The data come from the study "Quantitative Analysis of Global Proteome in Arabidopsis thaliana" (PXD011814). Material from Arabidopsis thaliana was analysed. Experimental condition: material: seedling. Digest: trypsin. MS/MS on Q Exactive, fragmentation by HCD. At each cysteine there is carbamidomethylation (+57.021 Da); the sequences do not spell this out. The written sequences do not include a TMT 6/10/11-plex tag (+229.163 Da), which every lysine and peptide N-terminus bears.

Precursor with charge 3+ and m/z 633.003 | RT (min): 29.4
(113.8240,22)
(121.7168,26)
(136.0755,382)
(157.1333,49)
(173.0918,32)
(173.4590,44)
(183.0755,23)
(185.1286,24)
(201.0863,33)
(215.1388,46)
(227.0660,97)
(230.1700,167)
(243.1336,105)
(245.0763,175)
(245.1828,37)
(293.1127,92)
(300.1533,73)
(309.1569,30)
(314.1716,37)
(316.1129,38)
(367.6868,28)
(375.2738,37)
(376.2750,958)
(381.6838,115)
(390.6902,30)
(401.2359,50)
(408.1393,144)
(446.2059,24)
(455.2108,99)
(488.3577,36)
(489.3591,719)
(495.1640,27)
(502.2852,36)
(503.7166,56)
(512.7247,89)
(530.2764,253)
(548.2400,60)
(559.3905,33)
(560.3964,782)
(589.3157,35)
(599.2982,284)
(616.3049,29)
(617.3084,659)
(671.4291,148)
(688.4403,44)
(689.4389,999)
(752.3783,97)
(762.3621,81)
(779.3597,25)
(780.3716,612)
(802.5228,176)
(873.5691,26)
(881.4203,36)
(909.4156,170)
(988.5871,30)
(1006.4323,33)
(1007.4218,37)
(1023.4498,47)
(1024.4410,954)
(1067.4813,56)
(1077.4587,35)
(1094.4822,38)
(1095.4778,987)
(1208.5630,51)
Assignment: GNESYEDAIEALK
P(correct): 99%
Calculated monoisotopic mass: 1895.9882 Da; Bonds covered: 11 of 12; Measured neutral mass: 1895.987 Da
Ion assignments: 136.08 (immonium Y) | 157.13 (int(AI-CO)) | 173.09 (int(EA-CO)) | 183.08 (int(EA-H2O)) | 185.13 (int(AI)) | 201.09 (int(EA)) | 215.14 (int(IE-CO)) | 227.07 (int(ED-H2O)) | 230.17 (whole tag) | 243.13 (int(IE)) | 245.08 (int(ED)) | 245.18 (y2++) | 293.11 (int(YE)) | 300.15 (int(DAI)) | 314.17 (int(AIE)) | 316.11 (int(EDA)) | 376.28 (y1) | 401.24 (b2) | 408.14 (int(YED)) | 489.36 (y2) | 502.29 (a3) | 530.28 (b3) | 560.40 (y3) | 589.32 (a4) | 599.30 (b4-H2O) | 617.31 (b4) | 671.43 (y4-H2O) | 689.44 (y4) | 752.38 (a5) | 762.36 (b5-H2O) | 780.37 (b5) | 802.52 (y5) | 881.42 (a6) | 909.42 (b6) | 988.59 (y7) | 1006.43 (b7-H2O) | 1007.42 (b7-NH3) | 1024.44 (b7) | 1067.48 (a8) | 1077.46 (b8-H2O) | 1095.48 (b8) | 1208.56 (b9)